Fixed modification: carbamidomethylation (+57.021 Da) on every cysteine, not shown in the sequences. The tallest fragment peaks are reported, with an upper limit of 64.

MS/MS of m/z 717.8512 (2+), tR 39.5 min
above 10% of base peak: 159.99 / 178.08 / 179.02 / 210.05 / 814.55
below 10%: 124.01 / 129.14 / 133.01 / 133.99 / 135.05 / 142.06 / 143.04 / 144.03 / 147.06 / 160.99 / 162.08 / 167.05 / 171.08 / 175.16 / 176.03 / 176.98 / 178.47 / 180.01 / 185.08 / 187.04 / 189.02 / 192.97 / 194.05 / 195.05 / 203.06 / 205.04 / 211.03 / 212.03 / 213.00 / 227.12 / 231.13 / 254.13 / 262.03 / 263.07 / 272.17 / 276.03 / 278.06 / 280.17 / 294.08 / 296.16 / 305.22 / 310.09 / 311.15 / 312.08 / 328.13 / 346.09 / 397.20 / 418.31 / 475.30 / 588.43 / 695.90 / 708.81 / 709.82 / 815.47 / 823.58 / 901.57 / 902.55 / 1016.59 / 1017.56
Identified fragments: 147.06 = y1, 305.22 = y3, 418.31 = y4, 475.30 = y5, 588.43 = y6, 814.55 = y8, 901.57 = y9, 1016.59 = y10, 129.14 = y1-H2O, 231.13 = y2-NH3, 171.08 = b2-H2O, 272.17 = b3-H2O, 815.47 = y8 13C, 902.55 = y9 13C
Assignment: STTEDSPELGIGTK, probability 99%
Modified residues: none
Matched intensity: 18%
Backbone bonds with an ion: 8 of 13
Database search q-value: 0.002
Observed mass: 1433.688 Da

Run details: Digestion enzyme: trypsin. The method of fragmentation was HCD. MS2 resolution: low (0.5 m/z tolerance).